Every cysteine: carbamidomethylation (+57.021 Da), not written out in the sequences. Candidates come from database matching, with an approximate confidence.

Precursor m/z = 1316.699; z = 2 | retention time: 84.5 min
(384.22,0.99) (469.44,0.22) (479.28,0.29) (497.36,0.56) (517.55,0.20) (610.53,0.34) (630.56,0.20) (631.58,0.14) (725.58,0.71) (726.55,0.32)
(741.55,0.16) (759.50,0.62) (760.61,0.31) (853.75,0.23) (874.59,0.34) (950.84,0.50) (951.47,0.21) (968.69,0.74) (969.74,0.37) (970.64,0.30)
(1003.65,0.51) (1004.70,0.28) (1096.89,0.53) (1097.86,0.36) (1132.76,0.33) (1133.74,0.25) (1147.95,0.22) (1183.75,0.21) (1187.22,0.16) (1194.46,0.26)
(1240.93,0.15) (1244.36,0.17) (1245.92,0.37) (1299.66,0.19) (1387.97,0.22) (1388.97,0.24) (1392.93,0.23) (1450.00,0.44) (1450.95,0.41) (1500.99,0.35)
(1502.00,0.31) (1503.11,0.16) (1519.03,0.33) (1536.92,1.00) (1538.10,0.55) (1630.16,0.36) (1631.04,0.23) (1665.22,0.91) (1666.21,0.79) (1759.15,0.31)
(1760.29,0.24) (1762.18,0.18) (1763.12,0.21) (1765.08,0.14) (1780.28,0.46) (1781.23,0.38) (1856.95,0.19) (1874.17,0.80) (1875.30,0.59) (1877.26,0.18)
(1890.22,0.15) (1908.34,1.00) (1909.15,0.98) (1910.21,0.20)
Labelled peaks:
y14	1536.92
y17	1908.34
b3	384.22
y17 13C	1909.15
y15	1665.22
b16	1874.17
y15 13C	1666.21
b8	968.69
b6	725.58
y7	759.50
b16 13C	1875.30
b4	497.36
y14 13C	1538.10
b9	1096.89
y9	1003.65
b8-H2O	950.84
y16	1780.28
y13	1450.00
y13 13C	1450.95
y16 13C	1781.23
b8 13C	969.74
y11	1245.92
b9 13C	1097.86
b14	1630.16
b13	1500.99
b5	610.53
y8	874.59
y10	1132.76
b6 13C	726.55
b15	1759.15
y7 13C	760.61
b13 13C	1502.00
b4-H2O	479.28
y9 13C	1004.70
y10 13C	1133.74
b15 13C	1760.29
b12 13C	1388.97
y12	1392.93
b14 13C	1631.04
b7	853.75
a4	469.44
b12	1387.97
y16-H2O 13C	1763.12
b10	1183.75
y5	517.55
y6	630.56
y16-H2O	1762.18
b21^2	1187.22
y7-H2O	741.55
y17-H2O	1890.22
b11	1240.93
Shortlist:
  VFHILDKDKSGFIEEDELGSILK [secure]
Modified residues: none
Residues the ladder does not order: V1-H3, G19-I21, L22-K23

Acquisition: Enzyme used for proteolysis: trypsin. Fragment tolerance: 0.5 m/z.